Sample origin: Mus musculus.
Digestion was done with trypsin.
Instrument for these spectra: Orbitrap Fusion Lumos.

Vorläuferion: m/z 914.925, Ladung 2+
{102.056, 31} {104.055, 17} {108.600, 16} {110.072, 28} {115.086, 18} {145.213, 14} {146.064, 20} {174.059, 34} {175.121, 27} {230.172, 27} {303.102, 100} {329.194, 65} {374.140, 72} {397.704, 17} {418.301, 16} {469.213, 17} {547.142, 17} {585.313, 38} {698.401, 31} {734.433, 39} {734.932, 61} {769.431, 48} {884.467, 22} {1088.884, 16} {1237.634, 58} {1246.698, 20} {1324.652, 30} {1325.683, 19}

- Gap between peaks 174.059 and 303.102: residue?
  Measured gap 129.043 versus residue mass 129.043: a match to glutamate (E).

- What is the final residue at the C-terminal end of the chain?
  Arginine, symbol R.

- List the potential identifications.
  [Acetyl]-MEAMSPQQDALGAQPGR
How sure: confident

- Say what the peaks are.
  175.121 y1, 329.194 y3, 585.313 y6, 698.401 y7, 769.431 y8, 884.467 y9, 1237.634 y12, 1324.652 y13, 174.059 b1, 303.102 b2, 374.140 b3, 146.064 a1, 102.056 E immonium, 104.055 M immonium

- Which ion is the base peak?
  m/z 303.102, ion b2, the first 2 residues (ME), charge 1+.

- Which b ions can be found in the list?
  b1, b2 and b3.

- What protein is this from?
  Rho GTPase-activating protein 20 (Arhgap20, Q6IFT4), residues 1 to 17.

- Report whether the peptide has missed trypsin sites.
  It has none.